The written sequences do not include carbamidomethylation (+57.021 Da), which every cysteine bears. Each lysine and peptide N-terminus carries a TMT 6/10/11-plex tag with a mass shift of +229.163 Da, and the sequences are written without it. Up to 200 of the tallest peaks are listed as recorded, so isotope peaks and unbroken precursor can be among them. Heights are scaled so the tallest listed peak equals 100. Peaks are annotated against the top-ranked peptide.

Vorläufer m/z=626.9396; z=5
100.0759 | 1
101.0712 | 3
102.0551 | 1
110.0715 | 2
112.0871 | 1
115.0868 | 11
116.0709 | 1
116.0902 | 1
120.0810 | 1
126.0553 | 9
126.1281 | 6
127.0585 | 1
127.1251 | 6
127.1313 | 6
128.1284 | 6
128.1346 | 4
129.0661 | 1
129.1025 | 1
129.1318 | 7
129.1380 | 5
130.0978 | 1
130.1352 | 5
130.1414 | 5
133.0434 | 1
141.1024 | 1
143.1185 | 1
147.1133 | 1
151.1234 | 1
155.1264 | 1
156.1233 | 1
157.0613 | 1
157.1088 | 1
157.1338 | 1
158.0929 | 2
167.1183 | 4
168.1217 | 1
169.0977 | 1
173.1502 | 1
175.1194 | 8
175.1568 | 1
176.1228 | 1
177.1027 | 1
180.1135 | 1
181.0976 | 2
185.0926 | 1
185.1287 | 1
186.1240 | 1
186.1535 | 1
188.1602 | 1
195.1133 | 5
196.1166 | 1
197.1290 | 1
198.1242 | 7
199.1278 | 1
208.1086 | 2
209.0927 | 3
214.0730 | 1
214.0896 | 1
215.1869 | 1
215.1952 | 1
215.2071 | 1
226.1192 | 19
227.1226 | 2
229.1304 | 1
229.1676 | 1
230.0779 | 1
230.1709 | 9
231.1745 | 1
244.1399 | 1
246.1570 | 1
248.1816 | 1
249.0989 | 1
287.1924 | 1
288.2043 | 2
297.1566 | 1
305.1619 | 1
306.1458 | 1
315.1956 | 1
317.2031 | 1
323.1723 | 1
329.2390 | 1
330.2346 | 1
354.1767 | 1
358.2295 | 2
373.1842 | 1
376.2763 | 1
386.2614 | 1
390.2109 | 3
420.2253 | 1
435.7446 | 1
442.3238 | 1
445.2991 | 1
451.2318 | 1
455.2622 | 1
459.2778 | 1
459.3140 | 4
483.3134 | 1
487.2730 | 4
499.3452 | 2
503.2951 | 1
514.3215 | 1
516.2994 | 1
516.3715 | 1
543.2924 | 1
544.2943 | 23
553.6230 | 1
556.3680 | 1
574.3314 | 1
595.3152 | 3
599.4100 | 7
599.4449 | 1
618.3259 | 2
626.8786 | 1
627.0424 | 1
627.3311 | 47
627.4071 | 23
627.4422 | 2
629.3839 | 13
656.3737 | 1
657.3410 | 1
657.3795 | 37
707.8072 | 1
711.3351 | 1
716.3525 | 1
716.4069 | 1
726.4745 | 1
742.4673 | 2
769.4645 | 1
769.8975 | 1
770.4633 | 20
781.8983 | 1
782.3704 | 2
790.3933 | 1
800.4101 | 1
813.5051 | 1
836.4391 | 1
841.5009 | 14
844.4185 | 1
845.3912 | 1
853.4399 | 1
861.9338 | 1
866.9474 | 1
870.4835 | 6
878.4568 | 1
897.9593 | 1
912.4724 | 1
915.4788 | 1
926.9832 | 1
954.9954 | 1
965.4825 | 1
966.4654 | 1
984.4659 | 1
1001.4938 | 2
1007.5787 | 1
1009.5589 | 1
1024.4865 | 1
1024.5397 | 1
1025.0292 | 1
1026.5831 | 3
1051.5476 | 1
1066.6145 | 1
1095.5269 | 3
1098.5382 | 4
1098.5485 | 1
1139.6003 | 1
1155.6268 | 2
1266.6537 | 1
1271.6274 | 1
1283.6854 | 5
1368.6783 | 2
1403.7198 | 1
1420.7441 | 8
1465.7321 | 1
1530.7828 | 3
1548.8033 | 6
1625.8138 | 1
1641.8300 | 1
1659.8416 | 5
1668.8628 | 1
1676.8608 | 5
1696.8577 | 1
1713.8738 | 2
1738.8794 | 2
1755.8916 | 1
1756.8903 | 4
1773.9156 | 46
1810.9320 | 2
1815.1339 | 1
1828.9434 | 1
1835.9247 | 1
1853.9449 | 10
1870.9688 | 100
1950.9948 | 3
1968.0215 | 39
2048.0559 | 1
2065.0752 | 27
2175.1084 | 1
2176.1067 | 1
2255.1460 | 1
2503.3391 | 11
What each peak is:
- 175.1194: y(1)
- 246.1570: y(2)
- 390.2109: y(4)
- 503.2951: y(5)
- 574.3314: y(6)
- 716.4069: y(8)
- 870.4835: y(10)
- 435.7446: y(10)^2
- 1026.5831: y(11)
- 1155.6268: y(12)
- 1283.6854: y(13)
- 1420.7441: y(14)
- 1548.8033: y(15)
- 1676.8608: y(16)
- 1773.9156: y(17)
- 1870.9688: y(18)
- 1968.0215: y(19)
- 2065.0752: y(20)
- 287.1924: b(1)
- 358.2295: b(2)
- 487.2730: b(3)
- 544.2943: b(4)
- 657.3795: b(5)
- 770.4633: b(6)
- 841.5009: b(7)
- 1066.6145: b(9)
- 157.1088: y(1)-H2O
- 158.0929: y(1)-NH3
- 229.1304: y(2)-NH3
- 373.1842: y(4)-NH3
- 1009.5589: y(11)-NH3
- 1266.6537: y(13)-NH3
- 1403.7198: y(14)-NH3
- 1530.7828: y(15)-H2O
- 1659.8416: y(16)-NH3
- 1755.8916: y(17)-H2O
- 1756.8903: y(17)-NH3
- 878.4568: y(17)-H2O^2
- 1853.9449: y(18)-NH3
- 926.9832: y(18)-H2O^2
- 1950.9948: y(19)-NH3
- 2048.0559: y(20)-NH3
- 2175.1084: y(21)-H2O
- 330.2346: a(2)
- 459.2778: a(3)
- 516.2994: a(4)
- 629.3839: a(5)
- 742.4673: a(6)
- 813.5051: a(7)
- 129.0661: internal GA
- 141.1024: internal AP-CO
- 157.1338: internal LA-CO
- 167.1183: internal PP-CO
- 169.0977: internal AP
- 185.1287: internal LA
- 195.1133: internal PP
- 198.1242: internal PQ-CO
- 226.1192: internal PQ
- 297.1566: internal APQ
- 323.1723: internal PQP
- 354.1767: internal PQQ
- 420.2253: internal PQPP
- 451.2318: internal PPQQ
- 716.3525: internal PPQQHQ
- 101.0712: imm(Q)
- 102.0551: imm(E)
- 110.0715: imm(H)
- 112.0871: imm(R-NH3)
- 230.1709: cleaved tag
- 126.1281: reporter
- 127.1251: reporter
- 127.1313: reporter
- 128.1284: reporter
- 128.1346: reporter
- 129.1318: reporter
- 129.1380: reporter
- 130.1352: reporter
- 130.1414: reporter
- 168.1217: internal PP-CO iso1
- 176.1228: y(1) iso1
- 196.1166: internal PP iso1
- 199.1278: internal PQ-CO iso1
- 227.1226: internal PQ iso1
- 231.1745: cleaved tag iso1
- 2176.1067: y(21)-H2O iso1
ID: GAEGILAPQPPPPQQHQERPGAAAIGSAR [high, 99%]
Intensity explained: 73%
Cleavages seen: 24 of 28
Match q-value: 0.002
From protein: Ataxin-2-like protein (ATXN2L, Q8WWM7)
Residues: 72-100
Measured neutral mass: 3129.662 Da

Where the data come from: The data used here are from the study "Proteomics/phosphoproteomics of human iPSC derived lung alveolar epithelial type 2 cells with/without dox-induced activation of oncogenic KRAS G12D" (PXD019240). In terms of species, the sample is from Homo sapiens. Conditions of this sample: strain: iPSC line with NKX2-1 GFP and SFTPC tdTomato reporters; material: iPSC-derived alveolar epithelial type 2 cells; genotype: doxycycline-inducible KRAS G12D in AAVS1; extract: whole proteome; tmt mix: doxycycline vs vehicle. enzyme=trypsin. Spectrometer: Q Exactive HF-X. Fragment m/z values are singly charged equivalents where a charge could be assigned, and as recorded otherwise.